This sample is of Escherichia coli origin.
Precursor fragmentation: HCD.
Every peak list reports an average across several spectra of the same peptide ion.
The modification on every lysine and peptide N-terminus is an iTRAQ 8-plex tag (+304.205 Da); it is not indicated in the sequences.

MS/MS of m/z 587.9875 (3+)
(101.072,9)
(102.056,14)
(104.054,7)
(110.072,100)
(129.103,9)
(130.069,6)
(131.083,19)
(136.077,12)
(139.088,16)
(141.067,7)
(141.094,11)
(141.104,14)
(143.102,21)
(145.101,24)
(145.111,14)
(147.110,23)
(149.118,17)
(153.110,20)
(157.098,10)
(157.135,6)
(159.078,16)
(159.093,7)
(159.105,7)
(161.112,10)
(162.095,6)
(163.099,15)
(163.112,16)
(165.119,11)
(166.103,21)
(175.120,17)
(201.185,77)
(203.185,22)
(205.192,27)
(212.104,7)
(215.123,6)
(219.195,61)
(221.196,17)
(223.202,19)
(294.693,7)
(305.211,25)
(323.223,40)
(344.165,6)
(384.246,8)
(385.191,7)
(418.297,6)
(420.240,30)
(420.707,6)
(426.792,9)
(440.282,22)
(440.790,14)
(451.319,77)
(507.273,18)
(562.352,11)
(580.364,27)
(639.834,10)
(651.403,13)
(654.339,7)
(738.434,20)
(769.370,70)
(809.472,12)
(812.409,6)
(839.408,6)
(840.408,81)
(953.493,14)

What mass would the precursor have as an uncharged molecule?
1760.941 Da. Working: subtract the proton mass 1.00728 from the m/z, then multiply by 3.

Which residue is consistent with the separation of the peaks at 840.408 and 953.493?
For a gap of 113.085, the match is leucine or isoleucine (L/I), with residue mass 113.084.

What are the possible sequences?
DSFDALASAEK
Conf.: very strong, 99%

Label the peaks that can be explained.
y1 (451.319), y2 (580.364), y3 (651.403), y4 (738.434), y5 (809.472), b1 (420.240), b2 (507.273), b3 (654.339), b4 (769.370), b5 (840.408), b6 (953.493), y2-18 (562.352), a5 (812.409), imm E (102.056), whole tag (305.211)

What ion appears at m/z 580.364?
m/z 580.364 is y2: the last 2 residues (EK), charge 1+.